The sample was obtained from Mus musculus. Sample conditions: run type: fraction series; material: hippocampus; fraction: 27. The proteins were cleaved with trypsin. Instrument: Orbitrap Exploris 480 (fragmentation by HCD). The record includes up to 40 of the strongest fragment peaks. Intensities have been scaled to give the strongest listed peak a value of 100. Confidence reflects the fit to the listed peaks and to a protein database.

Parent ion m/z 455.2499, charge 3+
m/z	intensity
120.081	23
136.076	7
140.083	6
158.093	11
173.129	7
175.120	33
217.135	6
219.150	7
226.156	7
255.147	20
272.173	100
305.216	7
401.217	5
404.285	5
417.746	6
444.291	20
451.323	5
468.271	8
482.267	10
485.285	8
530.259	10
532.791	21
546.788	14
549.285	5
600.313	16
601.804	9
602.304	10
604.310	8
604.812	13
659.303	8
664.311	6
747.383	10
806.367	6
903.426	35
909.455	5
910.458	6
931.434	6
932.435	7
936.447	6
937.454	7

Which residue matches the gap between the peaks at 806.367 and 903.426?
The match is proline (P): gap 97.059, residue mass 97.053.

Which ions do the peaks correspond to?
175.120 y1, 272.173 y2, 401.217 y3, 530.259 y4, 659.303 y5, 806.367 y6, 903.426 y7, 417.746 b4^2, 482.267 b5^2, 546.788 b6^2, 158.093 y1-NH3, 255.147 y2-NH3, 120.081 F immonium, 305.216 cleaved tag

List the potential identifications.
[TMTpro]-RPFEEEPR
Confidence: very strong
Competing matches: n/a

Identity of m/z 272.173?
Identity of m/z 272.173: y2 - the last 2 residues (PR), charge 1+.

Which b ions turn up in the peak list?
b4, b5 and b6.

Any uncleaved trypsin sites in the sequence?
Count: 0.

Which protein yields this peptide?
Protein phosphatase 1 regulatory subunit 3F (Ppp1r3f, Q9JIG4), residues 334 to 341.